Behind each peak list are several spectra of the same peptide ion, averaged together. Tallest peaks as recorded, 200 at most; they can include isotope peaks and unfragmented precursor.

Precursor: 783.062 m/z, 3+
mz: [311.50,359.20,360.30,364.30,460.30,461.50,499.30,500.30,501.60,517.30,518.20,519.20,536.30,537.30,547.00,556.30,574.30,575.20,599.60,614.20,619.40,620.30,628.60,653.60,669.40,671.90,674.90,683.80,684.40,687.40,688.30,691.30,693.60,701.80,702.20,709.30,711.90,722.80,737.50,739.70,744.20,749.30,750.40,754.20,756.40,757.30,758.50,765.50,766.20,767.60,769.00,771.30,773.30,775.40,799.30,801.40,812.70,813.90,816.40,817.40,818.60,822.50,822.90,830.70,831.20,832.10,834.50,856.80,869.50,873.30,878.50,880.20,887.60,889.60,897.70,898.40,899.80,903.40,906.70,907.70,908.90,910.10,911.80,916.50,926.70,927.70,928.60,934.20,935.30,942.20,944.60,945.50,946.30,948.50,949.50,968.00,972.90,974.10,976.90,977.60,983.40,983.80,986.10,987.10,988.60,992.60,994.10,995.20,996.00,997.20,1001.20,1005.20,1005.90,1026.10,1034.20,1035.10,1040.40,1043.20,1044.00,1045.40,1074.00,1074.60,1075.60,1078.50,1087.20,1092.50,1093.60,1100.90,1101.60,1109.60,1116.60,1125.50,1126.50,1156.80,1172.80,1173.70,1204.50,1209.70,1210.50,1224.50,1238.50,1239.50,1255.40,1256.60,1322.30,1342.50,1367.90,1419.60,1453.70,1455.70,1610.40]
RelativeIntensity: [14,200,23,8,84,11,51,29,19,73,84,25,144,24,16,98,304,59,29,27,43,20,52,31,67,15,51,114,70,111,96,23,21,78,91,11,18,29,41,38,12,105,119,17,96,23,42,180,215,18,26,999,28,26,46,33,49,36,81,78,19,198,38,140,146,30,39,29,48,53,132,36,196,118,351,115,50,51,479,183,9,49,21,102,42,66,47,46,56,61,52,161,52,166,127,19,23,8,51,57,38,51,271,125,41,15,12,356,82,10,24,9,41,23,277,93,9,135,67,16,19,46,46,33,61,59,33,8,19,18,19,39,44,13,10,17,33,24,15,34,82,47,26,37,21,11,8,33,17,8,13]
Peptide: VYTTAPALQFYSGNFLGGTPSR [confident, 99%]
Mods: none | Residues whose order the peaks leave open: V1-Y2, T3-A5, P6-A7, F10-G13, P20-R22
Assignments: [(359.20, "y(3)"), (360.30, "y(3) 13C"), (460.30, "y(4)"), (499.30, "y(5)-H2O"), (517.30, "y(5)"), (518.20, "b(5)-H2O"), (519.20, "b(5)-H2O 13C"), (536.30, "b(5)"), (537.30, "b(5) 13C"), (556.30, "y(6)-H2O"), (574.30, "y(6)"), (575.20, "y(6) 13C"), (669.40, "y(7)-H2O"), (687.40, "y(7)"), (702.20, "y(13) 2+"), (766.20, "y(14) 2+"), (816.40, "y(8)-H2O"), (822.50, "y(15) 2+"), (831.20, "b(15) 2+"), (834.50, "y(8)"), (878.50, "b(16)-H2O 2+"), (887.60, "b(16) 2+"), (897.70, "y(17)-H2O 2+"), (906.70, "y(17) 2+"), (945.50, "b(9)"), (948.50, "y(9)"), (949.50, "y(9) 13C"), (986.10, "b(19)-H2O 2+"), (995.20, "b(19) 2+"), (1034.20, "y(20)-H2O 2+"), (1043.20, "y(20) 2+")]

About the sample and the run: The sample was prepared from Escherichia coli. Fragmentation technique: CID. MS2 resolution: low (0.5 m/z tolerance).